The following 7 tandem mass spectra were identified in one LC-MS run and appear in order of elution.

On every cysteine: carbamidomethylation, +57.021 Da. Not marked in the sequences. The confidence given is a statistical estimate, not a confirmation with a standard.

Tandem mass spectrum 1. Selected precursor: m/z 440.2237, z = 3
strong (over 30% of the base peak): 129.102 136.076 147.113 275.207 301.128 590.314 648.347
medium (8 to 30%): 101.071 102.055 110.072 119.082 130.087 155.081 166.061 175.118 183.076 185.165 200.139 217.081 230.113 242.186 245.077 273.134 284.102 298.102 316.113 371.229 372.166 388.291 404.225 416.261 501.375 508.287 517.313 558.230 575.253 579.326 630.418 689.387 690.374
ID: EADEALVAEDKK with an M+1 precursor
Match confidence: 90%
Alternatives: none in contention
Theoretical neutral mass: 1316.6460 Da
Order not shown by the fragments: E1-D3, E4-L6, A8-D10
Interpreted peaks:
| m/z | ion |
|---|---|
| 102.055 | a1 |
| 129.102 | y1-H2O |
| 130.087 | y1-NH3 |
| 147.113 | y1 |
| 183.076 | b2-H2O |
| 275.207 | y2 |
| 298.102 | b3-H2O |
| 316.113 | b3 |
| 590.314 | y5 |
| 689.387 | y6 |

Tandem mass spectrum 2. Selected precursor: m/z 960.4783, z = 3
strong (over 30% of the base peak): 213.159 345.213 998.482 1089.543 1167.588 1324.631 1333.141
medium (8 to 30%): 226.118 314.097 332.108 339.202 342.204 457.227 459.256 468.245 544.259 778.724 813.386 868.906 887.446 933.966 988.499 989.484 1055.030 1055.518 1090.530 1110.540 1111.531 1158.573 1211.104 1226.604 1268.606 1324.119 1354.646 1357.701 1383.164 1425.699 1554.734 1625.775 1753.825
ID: IVEDSPQIELQAEAQHTTGEIENPTK with an M+2 precursor
Match confidence: 99%
Alternatives: none in contention
Theoretical neutral mass: 2876.4040 Da
Order not shown by the fragments: I1-V2, P6-Q7, G19-E22, P24-K26
Interpreted peaks:
| m/z | ion |
|---|---|
| 213.159 | b2 |
| 226.118 | internal-PQ |
| 314.097 | internal-EDS-H2O |
| 332.108 | internal-EDS |
| 339.202 | internal-PQI |
| 342.204 | b3 |
| 345.213 | y3 |
| 457.227 | b4 |
| 459.256 | y4 |
| 468.245 | internal-PQIE |
| 544.259 | b5 |
| 813.386 | y15 2+ |
| 868.906 | y16-NH3 2+ |
| 887.446 | y8 |
| 933.966 | y17 2+ |
| 988.499 | y9 |
| 989.484 | y18-H2O 2+ |
| 998.482 | y18 2+ |
| 1055.030 | y19 2+ |
| 1089.543 | y10 |
| 1110.540 | y20-NH3 2+ |
| 1158.573 | y21-H2O 2+ |
| 1167.588 | y21 2+ |
| 1211.104 | y22 2+ |
| 1226.604 | y11 |
| 1268.606 | y23 2+ |
| 1324.119 | y24-H2O 2+ |
| 1324.631 | y24-NH3 2+ |
| 1333.141 | y24 2+ |
| 1354.646 | y12 |
| 1425.699 | y13 |
| 1554.734 | y14 |
| 1625.775 | y15 |
| 1753.825 | y16 |

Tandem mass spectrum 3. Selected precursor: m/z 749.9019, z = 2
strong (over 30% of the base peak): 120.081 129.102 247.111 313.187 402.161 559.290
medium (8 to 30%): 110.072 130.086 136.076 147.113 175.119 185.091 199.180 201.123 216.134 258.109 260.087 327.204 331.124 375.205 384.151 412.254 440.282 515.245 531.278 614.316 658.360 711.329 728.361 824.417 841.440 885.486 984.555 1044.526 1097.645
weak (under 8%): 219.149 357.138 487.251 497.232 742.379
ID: SGDAAIVNLVPSKPM
Match confidence: 99%
Alternatives: none in contention
Theoretical neutral mass: 1497.7861 Da
Order not shown by the fragments: S1-D3, P11-S12, P14-M15
Interpreted peaks:
| m/z | ion |
|---|---|
| 185.091 | internal-PS |
| 216.134 | internal-SK |
| 247.111 | y2 |
| 258.109 | internal-DAA |
| 260.087 | b3 |
| 313.187 | internal-PSK |
| 327.204 | internal-IVN |
| 331.124 | b4 |
| 375.205 | y3 |
| 384.151 | b5-H2O |
| 402.161 | b5 |
| 412.254 | internal-VPSK |
| 487.251 | a6 |
| 497.232 | b6-H2O |
| 515.245 | b6 |
| 559.290 | y5 |
| 614.316 | b7 |
| 658.360 | y6 |
| 711.329 | b8-NH3 |
| 728.361 | b8 |
| 824.417 | b9-NH3 |
| 841.440 | b9 |
| 885.486 | y8 |
| 984.555 | y9 |
| 1097.645 | y10 |

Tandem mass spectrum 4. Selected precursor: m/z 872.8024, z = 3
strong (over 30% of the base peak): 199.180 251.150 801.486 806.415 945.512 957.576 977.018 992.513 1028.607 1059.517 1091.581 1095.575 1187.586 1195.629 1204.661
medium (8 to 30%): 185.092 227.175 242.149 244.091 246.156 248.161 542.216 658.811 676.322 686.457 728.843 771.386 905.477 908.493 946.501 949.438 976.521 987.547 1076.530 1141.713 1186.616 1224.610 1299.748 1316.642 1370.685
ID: NEFGRPSSALQEGTIAGVDVVLLSR with an M+1 precursor
Match confidence: 90%
Alternatives: none in contention
Theoretical neutral mass: 2614.3715 Da
Order not shown by the fragments: N1-E2, F3-L10, G13-T14, G17-V18, V20-R25
Interpreted peaks:
| m/z | ion |
|---|---|
| 242.149 | internal-IAG |
| 244.091 | b2 |
| 658.811 | b12 2+ |
| 686.457 | y6 |
| 728.843 | b14-H2O 2+ |
| 801.486 | y7 |
| 957.576 | y9 |
| 1028.607 | y10 |
| 1059.517 | b10 |
| 1141.713 | y11 |
| 1187.586 | b11 |
| 1299.748 | y13 |
| 1316.642 | b12 |

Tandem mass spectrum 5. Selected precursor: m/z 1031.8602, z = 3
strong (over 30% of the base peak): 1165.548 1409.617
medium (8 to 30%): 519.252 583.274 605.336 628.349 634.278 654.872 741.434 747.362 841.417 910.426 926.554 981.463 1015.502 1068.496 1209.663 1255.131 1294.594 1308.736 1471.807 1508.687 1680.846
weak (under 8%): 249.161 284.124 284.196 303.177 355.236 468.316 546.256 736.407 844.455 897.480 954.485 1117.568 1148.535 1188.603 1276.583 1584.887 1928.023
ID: VALALCLGKPADVYLVDEPSAYLDSEQR with an M+1 precursor
Match confidence: 99%
Alternatives: none in contention
Theoretical neutral mass: 3091.5536 Da
Order not shown by the fragments: V1-L3, G8-K9, P10-D12, S25-E26, Q27-R28
Interpreted peaks:
| m/z | ion |
|---|---|
| 284.124 | internal-PAD |
| 284.196 | b3 |
| 303.177 | y2 |
| 355.236 | b4 |
| 468.316 | b5 |
| 519.252 | y4 |
| 546.256 | internal-PADVY |
| 583.274 | y10 2+ |
| 605.336 | b12 2+ |
| 628.349 | b6 |
| 634.278 | y5 |
| 654.872 | b13 2+ |
| 736.407 | b14 2+ |
| 741.434 | b7 |
| 747.362 | y6 |
| 910.426 | y7 |
| 926.554 | b9 |
| 981.463 | y8 |
| 1068.496 | y9 |
| 1148.535 | y10-NH3 |
| 1165.548 | y10 |
| 1209.663 | b12 |
| 1276.583 | y11-H2O |
| 1294.594 | y11 |
| 1308.736 | b13 |
| 1409.617 | y12 |
| 1471.807 | b14 |
| 1508.687 | y13 |
| 1584.887 | b15 |
| 1928.023 | b18 |

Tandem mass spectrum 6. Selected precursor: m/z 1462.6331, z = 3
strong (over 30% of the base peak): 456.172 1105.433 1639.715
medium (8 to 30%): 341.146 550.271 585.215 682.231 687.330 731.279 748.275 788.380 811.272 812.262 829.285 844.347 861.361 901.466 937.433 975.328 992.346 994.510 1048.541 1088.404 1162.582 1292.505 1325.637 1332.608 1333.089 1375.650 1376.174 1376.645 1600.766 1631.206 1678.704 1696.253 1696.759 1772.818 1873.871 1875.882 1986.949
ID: EDPENDEYLPGCAMVDSCSNILTGDQFYNFLTHNFNR with an M+3 precursor
Match confidence: 90%
Alternatives: none in contention
Theoretical neutral mass: 4381.8627 Da
Order not shown by the fragments: E1-N5, D6-E7, P10-I21, G24-D25, Q26-F27, N34-R37
Interpreted peaks:
| m/z | ion |
|---|---|
| 341.146 | internal-PEN |
| 456.172 | internal-DPEN |
| 550.271 | y4 |
| 585.215 | b5 |
| 682.231 | b6-H2O |
| 687.330 | y5 |
| 748.275 | internal-PENDEY |
| 788.380 | y6 |
| 811.272 | b7-H2O |
| 812.262 | b7-NH3 |
| 829.285 | b7 |
| 901.466 | y7 |
| 937.433 | y15 2+ |
| 975.328 | b8-NH3 |
| 992.346 | b8 |
| 1048.541 | y8 |
| 1088.404 | b9-NH3 |
| 1105.433 | b9 |
| 1162.582 | y9 |
| 1325.637 | y10 |
| 1600.766 | y12 |
| 1631.206 | y28-NH3 2+ |
| 1639.715 | y28 2+ |
| 1696.253 | y29 2+ |
| 1696.759 | y29 2+ isotope |
| 1772.818 | y14 |
| 1873.871 | y15 |
| 1986.949 | y16 |

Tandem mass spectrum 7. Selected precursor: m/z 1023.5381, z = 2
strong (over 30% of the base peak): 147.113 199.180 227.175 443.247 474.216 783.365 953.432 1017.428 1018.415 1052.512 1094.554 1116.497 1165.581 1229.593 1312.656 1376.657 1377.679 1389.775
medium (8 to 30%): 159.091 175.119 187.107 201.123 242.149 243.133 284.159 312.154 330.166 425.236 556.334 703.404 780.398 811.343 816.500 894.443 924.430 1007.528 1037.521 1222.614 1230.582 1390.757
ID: LLISELFLVSM[+15.9949]PNDFYK with an M+1 precursor
Match confidence: 99%
Alternatives: none in contention
Theoretical neutral mass: 2044.0591 Da
Order not shown by the fragments: I3-E5, S10-M11, P12-Y16
Interpreted peaks:
| m/z | ion |
|---|---|
| 147.113 | y1 |
| 199.180 | a2 |
| 227.175 | b2 |
| 312.154 | internal-ISE-H2O |
| 330.166 | internal-ISE |
| 443.247 | internal-LISE |
| 556.334 | b5 |
| 783.365 | y6 |
| 816.500 | b7 |
| 953.432 | y8-CH4SO |
| 1017.428 | y8 |
| 1116.497 | y9 |
| 1165.581 | y10-CH4SO |
| 1229.593 | y10 |
| 1312.656 | y11-CH4SO |
| 1376.657 | y11 |

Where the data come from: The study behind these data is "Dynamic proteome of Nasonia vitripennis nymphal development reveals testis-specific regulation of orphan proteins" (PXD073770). The sample derives from Nasonia vitripennis. The protein sample was treated with trypsin for digestion. Tandem mass spectra were obtained on Q Exactive HF.